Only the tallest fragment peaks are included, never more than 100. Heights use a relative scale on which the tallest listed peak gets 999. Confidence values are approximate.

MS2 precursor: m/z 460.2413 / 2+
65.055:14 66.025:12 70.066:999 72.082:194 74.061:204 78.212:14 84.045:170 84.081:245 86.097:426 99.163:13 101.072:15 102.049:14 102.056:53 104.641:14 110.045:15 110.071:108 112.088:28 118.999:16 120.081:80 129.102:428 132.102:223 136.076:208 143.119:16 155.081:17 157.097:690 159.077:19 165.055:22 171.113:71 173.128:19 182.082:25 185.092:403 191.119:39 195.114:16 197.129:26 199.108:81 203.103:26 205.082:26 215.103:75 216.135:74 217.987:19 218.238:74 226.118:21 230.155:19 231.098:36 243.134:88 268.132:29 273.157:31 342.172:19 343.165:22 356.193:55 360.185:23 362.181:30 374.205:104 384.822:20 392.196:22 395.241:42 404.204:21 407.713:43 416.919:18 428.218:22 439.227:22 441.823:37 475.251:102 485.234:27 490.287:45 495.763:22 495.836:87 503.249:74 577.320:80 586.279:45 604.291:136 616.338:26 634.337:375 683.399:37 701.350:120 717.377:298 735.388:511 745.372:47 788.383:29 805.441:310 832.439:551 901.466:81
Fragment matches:
immonium P 70.066
immonium T 74.061
immonium E-H2O 84.045
immonium K-NH3 84.081
immonium L/I 86.097
immonium E 102.056
y1 132.102
a2 157.097
TG internal 159.077
PT-CO internal 171.113
b2 185.092
PT internal 199.108
TE-CO internal 203.103
SK internal 216.135
TE internal 231.098
y2-H2O 243.134
b3-H2O 268.132
GSK internal 273.157
b4 343.165
TGSK internal 374.205
y8-H2O(2+) 407.713
y4 490.287
y5 577.320
y6-H2O 616.338
y6 634.337
y7-H2O 717.377
y7 735.388
b8 788.383
y8 832.439
What it could be:
1. SPTGSKTEL (confident, 99%)
Calculated mass: 918.4658 Da | Cleavages seen: 6 of 8 | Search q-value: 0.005 | Organism: Homo sapiens | Neutral mass: 918.468 Da | Order not shown by the fragments: K6-E8

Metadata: The sample was sourced from Homo sapiens. Conditions of this sample: extract: MHC class I immunoprecipitated peptides. Data were acquired on peptides that had not been treated with a protease. The experiment used orbitrap as its mass spectrometer.